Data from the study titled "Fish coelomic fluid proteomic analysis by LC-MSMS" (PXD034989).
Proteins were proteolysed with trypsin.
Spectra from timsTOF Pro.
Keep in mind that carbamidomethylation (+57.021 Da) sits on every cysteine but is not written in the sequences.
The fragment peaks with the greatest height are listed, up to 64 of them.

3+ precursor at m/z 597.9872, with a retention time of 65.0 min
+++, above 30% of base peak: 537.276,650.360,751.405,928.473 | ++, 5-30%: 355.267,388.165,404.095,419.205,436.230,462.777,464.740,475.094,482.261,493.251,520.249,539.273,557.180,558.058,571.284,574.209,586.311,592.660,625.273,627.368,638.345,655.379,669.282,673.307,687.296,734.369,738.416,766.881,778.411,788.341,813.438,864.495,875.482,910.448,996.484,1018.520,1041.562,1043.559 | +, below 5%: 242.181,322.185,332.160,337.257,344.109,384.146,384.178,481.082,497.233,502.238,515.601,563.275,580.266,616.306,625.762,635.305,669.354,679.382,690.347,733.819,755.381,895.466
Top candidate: LKLDGQTGDLTITNFR [99%]
Chemical formula: C78H130N22O26
Theoretical neutral mass: 1790.9527 Da
Precursor mass error: -7.2 ppm
Share of listed intensity explained: 63%
Neutral mass: 1790.940 Da
Assigned peaks:
242.181,b2
322.185,y2
337.257,b3-H2O
355.267,b3
419.205,y3-NH3
436.230,y3
464.740,b9^2+
520.249,y4-NH3
537.276,y4
638.345,b6-NH3
650.360,y5
655.379,b6
734.369,y6-NH3
738.416,b7-H2O
751.405,y6
766.881,y14-H2O^2+
813.438,b8
864.495,y7
910.448,b9-H2O
928.473,b9
1018.520,y9-H2O
1041.562,b10